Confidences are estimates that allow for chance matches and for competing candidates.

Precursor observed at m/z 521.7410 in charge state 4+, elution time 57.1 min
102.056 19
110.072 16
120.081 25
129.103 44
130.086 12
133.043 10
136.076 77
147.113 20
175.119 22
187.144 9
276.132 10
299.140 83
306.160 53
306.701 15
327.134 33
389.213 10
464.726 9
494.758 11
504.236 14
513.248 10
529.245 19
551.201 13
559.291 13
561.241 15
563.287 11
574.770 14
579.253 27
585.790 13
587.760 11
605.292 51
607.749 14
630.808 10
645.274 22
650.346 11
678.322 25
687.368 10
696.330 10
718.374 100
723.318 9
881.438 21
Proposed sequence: ESGHSVVVDSEESHLADMR (confidence 0.90)
Chemical formula: C84H134N26O34S | Monoisotopic mass: 2082.9276 Da | Matched intensity: 22% | Bond coverage: 5 of 18 | Source protein: Transport and Golgi organization protein 1 homolog (Mia3, Q8BI84) | Protein positions: 781-799 | Neutral mass: 2082.935 Da | Order taken from the database: E1-V7, S10-D17
Matched peaks: 102.056: a1; 110.072: H immonium; 175.119: y1; 306.160: y2; 579.253: b6-H2O; 587.760: y10 2+; 645.274: y11 2+; 678.322: b7-H2O; 696.330: b7

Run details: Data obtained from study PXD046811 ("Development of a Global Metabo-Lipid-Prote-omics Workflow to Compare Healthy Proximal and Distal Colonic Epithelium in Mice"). Taxonomy: Mus musculus. Conditions of this sample: genotype: wild type; health: healthy. Protease: trypsin. How were the spectra acquired? On Q Exactive HF-X, using HCD.